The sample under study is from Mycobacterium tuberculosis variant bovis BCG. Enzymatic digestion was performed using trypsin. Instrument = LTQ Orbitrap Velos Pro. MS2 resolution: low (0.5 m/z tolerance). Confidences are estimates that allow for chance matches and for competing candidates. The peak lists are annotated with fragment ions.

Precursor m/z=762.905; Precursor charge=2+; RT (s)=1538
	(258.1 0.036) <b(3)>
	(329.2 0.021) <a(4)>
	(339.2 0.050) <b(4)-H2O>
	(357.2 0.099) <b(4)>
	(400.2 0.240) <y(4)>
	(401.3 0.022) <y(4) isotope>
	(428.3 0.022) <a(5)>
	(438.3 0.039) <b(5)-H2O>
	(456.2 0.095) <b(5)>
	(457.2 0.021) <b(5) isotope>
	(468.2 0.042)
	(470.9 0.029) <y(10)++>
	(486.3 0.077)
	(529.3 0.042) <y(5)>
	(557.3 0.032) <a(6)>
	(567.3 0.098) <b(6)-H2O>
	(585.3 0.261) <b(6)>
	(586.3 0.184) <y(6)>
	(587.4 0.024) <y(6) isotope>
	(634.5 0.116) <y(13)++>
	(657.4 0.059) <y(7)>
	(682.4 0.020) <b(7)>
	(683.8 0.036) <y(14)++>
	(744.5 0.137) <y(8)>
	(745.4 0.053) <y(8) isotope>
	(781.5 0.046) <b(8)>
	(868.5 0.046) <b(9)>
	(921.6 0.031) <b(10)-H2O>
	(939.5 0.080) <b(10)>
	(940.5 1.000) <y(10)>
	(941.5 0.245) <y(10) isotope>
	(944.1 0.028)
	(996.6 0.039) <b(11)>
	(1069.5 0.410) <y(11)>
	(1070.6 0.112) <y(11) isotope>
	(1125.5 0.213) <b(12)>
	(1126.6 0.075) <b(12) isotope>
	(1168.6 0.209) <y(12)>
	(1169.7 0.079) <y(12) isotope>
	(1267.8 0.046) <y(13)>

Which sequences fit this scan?
SAVVVEPVSAGEPGAR, probability 99%

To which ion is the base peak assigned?
Peak m/z 940.5 -> y(10): the last 10 residues (PVSAGEPGAR), charge 1+.

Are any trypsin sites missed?
Count: 0.